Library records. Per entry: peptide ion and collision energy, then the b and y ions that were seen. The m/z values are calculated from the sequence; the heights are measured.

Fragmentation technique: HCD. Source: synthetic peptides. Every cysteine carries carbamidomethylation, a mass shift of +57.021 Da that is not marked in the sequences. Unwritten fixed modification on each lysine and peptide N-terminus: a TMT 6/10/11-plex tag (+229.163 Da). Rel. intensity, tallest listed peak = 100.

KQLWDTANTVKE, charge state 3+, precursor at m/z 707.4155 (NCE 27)
358.247=1.0 = b2++
414.789=4.0 = b3++
505.318=4.0 = y2+
507.829=5.0 = b4++
565.342=18.0 = b5++
604.387=3.0 = y3+
615.866=17.0 = b6++
651.385=7.0 = b7++
705.434=3.0 = y4+
708.406=100.0 = b8++
758.930=4.0 = b9++
808.464=2.0 = b10++
819.477=4.0 = y5+
890.514=2.0 = y6+
991.562=4.0 = y7+
1106.589=1.0 = y8+

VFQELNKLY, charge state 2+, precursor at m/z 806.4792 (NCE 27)
329.239=29.0 = b1+
476.307=10.0 = b2+
604.366=10.0 = b3+
652.423=6.0 = y3+
659.400=44.0 = b7++
715.942=100.0 = b8++
733.408=16.0 = b4+
766.466=15.0 = y4+
846.492=10.0 = b5+
879.550=21.0 = y5+
960.535=6.0 = b6+
1008.593=15.0 = y6+
1136.651=16.0 = y7+
1283.720=54.0 = y8+

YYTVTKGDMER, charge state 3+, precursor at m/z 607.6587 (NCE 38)
175.119=94.0 = y1+
304.162=4.0 = y2+
393.234=38.0 = b1+
435.202=98.0 = y3+
482.758=4.0 = y6++
533.282=8.0 = y7++
550.229=3.0 = y4+
556.297=23.0 = b2+
582.816=8.0 = y8++
607.863=17.0 = b6++
633.340=15.0 = y9++
636.374=6.0 = b7++
657.345=26.0 = b3+
693.887=100.0 = b8++
714.871=27.0 = y10++
756.413=10.0 = b4+
759.407=10.0 = b9++
823.929=25.0 = b10++
857.461=4.0 = b5+
964.508=2.0 = y6+
1065.556=5.0 = y7+
1164.624=4.0 = y8+
1265.672=3.0 = y9+
1428.735=1.0 = y10+